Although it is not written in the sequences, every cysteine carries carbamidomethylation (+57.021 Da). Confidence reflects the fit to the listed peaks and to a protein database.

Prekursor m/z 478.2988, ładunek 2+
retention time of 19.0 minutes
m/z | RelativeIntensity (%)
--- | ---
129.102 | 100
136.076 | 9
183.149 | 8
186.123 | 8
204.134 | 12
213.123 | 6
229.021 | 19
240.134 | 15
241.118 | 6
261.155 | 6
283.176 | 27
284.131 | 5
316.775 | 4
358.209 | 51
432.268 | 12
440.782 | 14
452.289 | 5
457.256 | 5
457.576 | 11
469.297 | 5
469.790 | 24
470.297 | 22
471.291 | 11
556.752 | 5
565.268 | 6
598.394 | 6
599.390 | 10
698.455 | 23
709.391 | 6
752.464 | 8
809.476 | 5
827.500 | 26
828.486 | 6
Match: KEVKLPGKG
Estimated confidence: high, 99%
Chemical formula: C43H78N12O12; Precursor mass error: -3.3 ppm; Explained intensity: 60%; Protein's organism: Homo sapiens; Order not fixed by the main ion series: none
Identified fragments: 186.123 = y2-H2O | 204.134 = y2 | 240.134 = b2-H2O | 241.118 = b2-NH3 | 261.155 = y3 | 283.176 = internal-PGK | 358.209 = y4 | 432.268 = b8-NH3++ | 440.782 = b8++ | 469.297 = precursor-H2O++ | 469.790 = precursor-NH3++ | 470.297 = internal-EVKL | 471.291 = y5 | 598.394 = b5 | 599.390 = y6 | 698.455 = y7 | 752.464 = b7 | 809.476 = y8-H2O | 827.500 = y8

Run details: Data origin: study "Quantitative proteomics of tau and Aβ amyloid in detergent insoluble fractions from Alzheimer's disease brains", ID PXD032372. Source species: Homo sapiens. Sample details: material: frontal cortex; clinical group: Alzheimer's disease. Cleaved with Lys-N. The instrument in this experiment was Orbitrap Eclipse; ions were fragmented by HCD.